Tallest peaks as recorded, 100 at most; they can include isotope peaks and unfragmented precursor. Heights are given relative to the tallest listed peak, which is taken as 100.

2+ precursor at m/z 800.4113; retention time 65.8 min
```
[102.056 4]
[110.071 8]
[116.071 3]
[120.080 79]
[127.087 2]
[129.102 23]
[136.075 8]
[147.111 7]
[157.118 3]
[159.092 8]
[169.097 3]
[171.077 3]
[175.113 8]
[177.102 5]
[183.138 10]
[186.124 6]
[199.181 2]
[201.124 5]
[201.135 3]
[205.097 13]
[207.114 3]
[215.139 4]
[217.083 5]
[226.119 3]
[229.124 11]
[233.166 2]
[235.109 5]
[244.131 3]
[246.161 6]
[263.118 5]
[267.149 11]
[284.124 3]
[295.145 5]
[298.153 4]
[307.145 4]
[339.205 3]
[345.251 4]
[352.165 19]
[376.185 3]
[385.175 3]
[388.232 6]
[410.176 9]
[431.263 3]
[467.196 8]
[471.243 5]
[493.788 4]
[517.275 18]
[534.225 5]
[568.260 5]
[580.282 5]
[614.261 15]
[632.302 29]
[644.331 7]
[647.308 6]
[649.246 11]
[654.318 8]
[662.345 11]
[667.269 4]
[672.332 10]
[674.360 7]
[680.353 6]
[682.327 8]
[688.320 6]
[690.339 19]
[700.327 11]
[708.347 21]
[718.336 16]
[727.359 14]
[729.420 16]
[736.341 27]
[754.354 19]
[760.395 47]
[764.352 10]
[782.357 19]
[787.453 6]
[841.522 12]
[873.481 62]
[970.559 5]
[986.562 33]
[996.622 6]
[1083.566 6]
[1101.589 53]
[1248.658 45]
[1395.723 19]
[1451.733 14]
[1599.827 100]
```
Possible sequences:
1. FGFFDILKDENVR (confidence 0.99)
Modifications: none
Elemental formula: C75H110N18O21
Calculated mass: 1598.8093 Da
Share of listed intensity explained: 54%
Backbone bonds with an ion: 9 of 12
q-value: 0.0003
What each peak is:
* 388.23 = y3+
* 517.28 = y4+
* 632.30 = y5+
* 760.40 = y6+
* 873.48 = y7+
* 986.56 = y8+
* 493.79 = y8++
* 1101.59 = y9+
* 1248.66 = y10+
* 1395.72 = y11+
* 205.10 = b2+
* 352.17 = b3+
* 614.26 = b5+
* 1083.57 = b9+
* 177.10 = a2+
* 1599.83 = p+
* 244.13 = int KD
* 267.15 = int FF-CO
* 295.15 = int FF
* 376.19 = int FDI
* 467.20 = int GFFD
* 102.06 = Imm-E
* 120.08 = Imm-F

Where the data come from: The digest was prepared with trypsin.